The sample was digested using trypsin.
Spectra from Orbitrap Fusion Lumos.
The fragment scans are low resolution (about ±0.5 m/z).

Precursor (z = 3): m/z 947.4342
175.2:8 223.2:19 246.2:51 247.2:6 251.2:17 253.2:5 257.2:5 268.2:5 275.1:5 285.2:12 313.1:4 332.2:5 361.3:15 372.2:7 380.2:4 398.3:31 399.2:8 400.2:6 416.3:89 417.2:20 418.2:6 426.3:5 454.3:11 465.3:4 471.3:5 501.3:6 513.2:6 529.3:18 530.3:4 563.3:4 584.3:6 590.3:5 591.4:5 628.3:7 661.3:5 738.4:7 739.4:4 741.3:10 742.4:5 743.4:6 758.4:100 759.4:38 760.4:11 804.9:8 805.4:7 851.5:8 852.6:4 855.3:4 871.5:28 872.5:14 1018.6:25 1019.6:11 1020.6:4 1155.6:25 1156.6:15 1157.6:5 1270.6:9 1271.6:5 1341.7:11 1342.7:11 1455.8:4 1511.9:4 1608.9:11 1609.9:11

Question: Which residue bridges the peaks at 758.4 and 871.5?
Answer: The residue matching the gap of 113.1 is leucine or isoleucine (L/I), residue mass 113.1.

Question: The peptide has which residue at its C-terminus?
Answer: Arginine, written R.

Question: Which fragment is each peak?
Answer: {"175.2": "y1 +R", "246.2": "y2 +A", "361.3": "y3 +D", "590.3": "y5 +ND", "661.3": "y6 +A", "758.4": "y7 +P", "871.5": "y8 +I", "1018.6": "y9 +F", "1155.6": "y10 +H", "1270.6": "y11 +D", "1341.7": "y12 +A", "1511.9": "y14 +GL", "1608.9": "y15 +P", "804.9": "y15 2+", "738.4": "y20 3+", "416.3": "b3 +MFH", "529.3": "b4 +I", "628.3": "b5 +V", "743.4": "b6 +D", "372.2": "b6 2+", "398.3": "b3-H2O", "251.2": "a2", "741.3": "y7-NH3 or b13-H2O 2+", "399.2": "b3-H2O M+1", "417.2": "b3 M+1", "530.3": "b4 M+1", "759.4": "y7 M+1", "872.5": "y8 M+1", "1019.6": "y9 M+1", "1271.6": "y11 M+1", "1342.7": "y12 M+1", "1609.9": "y15 M+1"}

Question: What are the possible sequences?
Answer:
#1 MFHIVDTNC[Carbamidomethyl]NPGLADHFIPANDDAR, very strong, 99%

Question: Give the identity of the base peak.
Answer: Ion y7 is the peak at m/z 758.4: the last 7 residues (PANDDAR), charge 1+.

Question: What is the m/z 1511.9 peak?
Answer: What appears at m/z 1511.9 is y14, namely the last 14 residues (GLADHFIPANDDAR), charge 1+.

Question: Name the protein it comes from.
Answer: Putative ribosomal protein uS2-like (rps2-2, Q8HUH1), residues 153 to 177; the same sequence is also encoded elsewhere (other genes: 1).

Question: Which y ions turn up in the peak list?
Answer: y1, y2, y3, y5, y6, y7, y8, y9, y10, y11, y12, y14, y15 and y20.